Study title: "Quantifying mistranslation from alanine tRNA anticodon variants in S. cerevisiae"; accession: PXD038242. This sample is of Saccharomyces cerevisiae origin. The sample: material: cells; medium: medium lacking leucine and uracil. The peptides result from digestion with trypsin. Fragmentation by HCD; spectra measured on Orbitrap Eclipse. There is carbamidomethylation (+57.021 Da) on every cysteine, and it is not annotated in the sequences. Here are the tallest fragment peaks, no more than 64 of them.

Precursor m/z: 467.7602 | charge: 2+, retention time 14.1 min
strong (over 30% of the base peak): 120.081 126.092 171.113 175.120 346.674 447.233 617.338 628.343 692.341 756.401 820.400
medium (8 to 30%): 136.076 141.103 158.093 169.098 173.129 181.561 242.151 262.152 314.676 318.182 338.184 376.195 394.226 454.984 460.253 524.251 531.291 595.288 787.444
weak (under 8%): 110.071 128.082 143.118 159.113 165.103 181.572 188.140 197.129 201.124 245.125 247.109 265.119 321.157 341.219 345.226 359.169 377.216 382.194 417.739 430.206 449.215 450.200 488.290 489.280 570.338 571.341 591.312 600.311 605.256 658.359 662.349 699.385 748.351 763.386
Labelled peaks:
175.120: y1 +R
262.152: y2 +S
376.195: y3 +N
447.233: y4 +A
617.338: y5 +K[+42.0106]
787.444: y6 +K[+42.0106]
394.226: y6++
318.182: b2 +FK[+42.0106]
488.290: b3 +K[+42.0106]
158.093: y1-NH3
245.125: y2-NH3
359.169: y3-NH3
430.206: y4-NH3
600.311: y5-NH3
120.081: imm F
126.092: imm K(ac)-NH3
143.118: imm K(ac)
Possible identities:
  FK[+42.0106]K[+42.0106]ANSR [90%]
PTMs: acetylation on K2 and acetylation on K3
Precursor mass error: +2.8 ppm
Intensity explained: 43%
Bonds covered: 6 of 6
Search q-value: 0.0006
Species: Saccharomyces cerevisiae
Precursor neutral mass: 933.506 Da
Stretches of unproven order: none